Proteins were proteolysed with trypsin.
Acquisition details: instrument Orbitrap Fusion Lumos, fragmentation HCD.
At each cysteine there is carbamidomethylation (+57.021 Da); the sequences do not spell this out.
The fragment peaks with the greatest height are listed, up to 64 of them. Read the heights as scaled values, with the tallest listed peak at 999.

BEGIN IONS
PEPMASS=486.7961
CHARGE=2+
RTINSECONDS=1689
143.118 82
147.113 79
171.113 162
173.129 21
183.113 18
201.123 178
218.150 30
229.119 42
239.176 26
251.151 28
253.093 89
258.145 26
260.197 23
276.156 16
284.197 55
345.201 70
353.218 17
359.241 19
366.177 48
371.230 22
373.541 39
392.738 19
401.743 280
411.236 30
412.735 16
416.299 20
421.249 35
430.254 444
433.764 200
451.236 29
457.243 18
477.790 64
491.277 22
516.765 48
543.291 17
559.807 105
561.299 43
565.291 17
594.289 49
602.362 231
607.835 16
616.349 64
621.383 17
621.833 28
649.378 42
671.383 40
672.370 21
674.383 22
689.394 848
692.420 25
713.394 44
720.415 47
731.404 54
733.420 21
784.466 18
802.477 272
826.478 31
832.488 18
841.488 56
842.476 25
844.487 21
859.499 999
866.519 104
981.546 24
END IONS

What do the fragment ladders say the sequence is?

The precursor ion at m/z 486.7961 carries charge 2+, so its neutral mass is 971.578 Da.

We read the y series from the C-terminus, starting from water plus a proton (19.018):
y1 147.113: +128.095 = K
y2 260.197: +113.084 = L/I
y3 416.299: +156.102 = R
y(n) 602.362: +186.063 = a gap that could be W, or A + D, or E + G
y(n) 689.394: +87.032 = S
y(n) 802.477: +113.083 = L/I
y(n) 859.499: +57.022 = G
From the last y ion to the whole peptide (MH+): 113.09 = L/I

Reading the b ions from the N-terminus, with a proton (1.007) as the start:
b2 171.113: +170.106 = a gap that could be A + V, or G + L/I
b3 284.197: +113.084 = L/I
b4 371.230: +87.033 = S
b(n) 713.394: +342.164 = a gap that could be R + W
b(n) 826.478: +113.084 = L/I
Between the last b ion and the whole peptide (MH+ - H2O): 128.10 = K

These steps get as far as LGLS<gap 186.063>RLK, leaving the gaps open. L stands for leucine or isoleucine, which have the same mass.

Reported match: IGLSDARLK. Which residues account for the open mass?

DA accounts for the 186.063 gap (calc. 186.064).
Total: 971.576 Da calculated, 971.578 Da from the precursor.

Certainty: near certain, 99%
Interpreted peaks:
  143.118 a2
  147.113 y1
  171.113 b2
  173.129 internal LS-CO
  183.113 internal LS-H2O
  201.123 internal LS
  258.145 internal GLS
  260.197 y2
  284.197 b3
  345.201 y6++
  353.218 b4-H2O
  371.230 b4
  392.738 y7-H2O++
  401.743 y7++
  416.299 y3
  421.249 y8-H2O++
  430.254 y8++
  477.790 p-H2O++
  602.362 y5
  671.383 y6-H2O
  672.370 y6-NH3
  689.394 y6
  713.394 b7
  784.466 y7-H2O
  802.477 y7
  826.478 b8
  841.488 y8-H2O
  842.476 y8-NH3
  859.499 y8